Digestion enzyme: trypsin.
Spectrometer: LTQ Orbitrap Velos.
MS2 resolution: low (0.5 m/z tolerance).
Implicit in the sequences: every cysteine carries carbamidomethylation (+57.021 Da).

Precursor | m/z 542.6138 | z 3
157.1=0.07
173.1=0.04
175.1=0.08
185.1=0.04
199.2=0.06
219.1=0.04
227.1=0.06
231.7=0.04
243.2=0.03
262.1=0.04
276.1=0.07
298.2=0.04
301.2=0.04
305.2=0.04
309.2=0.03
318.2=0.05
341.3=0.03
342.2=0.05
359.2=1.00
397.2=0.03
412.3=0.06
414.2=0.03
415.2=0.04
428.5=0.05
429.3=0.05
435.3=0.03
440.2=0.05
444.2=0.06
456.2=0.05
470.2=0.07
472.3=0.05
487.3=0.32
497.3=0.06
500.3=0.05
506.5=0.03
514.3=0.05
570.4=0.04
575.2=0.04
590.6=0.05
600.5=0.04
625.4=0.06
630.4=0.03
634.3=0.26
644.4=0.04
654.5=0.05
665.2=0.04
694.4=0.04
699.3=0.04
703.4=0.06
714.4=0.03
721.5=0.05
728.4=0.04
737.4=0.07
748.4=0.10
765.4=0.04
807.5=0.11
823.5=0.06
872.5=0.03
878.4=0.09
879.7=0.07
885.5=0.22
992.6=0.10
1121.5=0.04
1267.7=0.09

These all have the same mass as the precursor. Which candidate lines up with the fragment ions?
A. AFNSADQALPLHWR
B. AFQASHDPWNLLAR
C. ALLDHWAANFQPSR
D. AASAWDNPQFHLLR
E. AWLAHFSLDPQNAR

C fits best. Ion matches (b and y): 2 for A, 8 for B, 17 for C, 6 for D and 1 for E.

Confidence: 99%
Annotated peaks:
359.2: y3
487.3: y4
634.3: y5
807.5: b7
748.4: y6
992.6: b9
1267.7: b11
878.4: b8
175.1: y1
721.5: y12 2+
342.2: y3-NH3
185.1: b2
570.4: b10 2+
262.1: y2
298.2: b3
1121.5: b10-H2O
341.3: y3-H2O
872.5: y8-H2O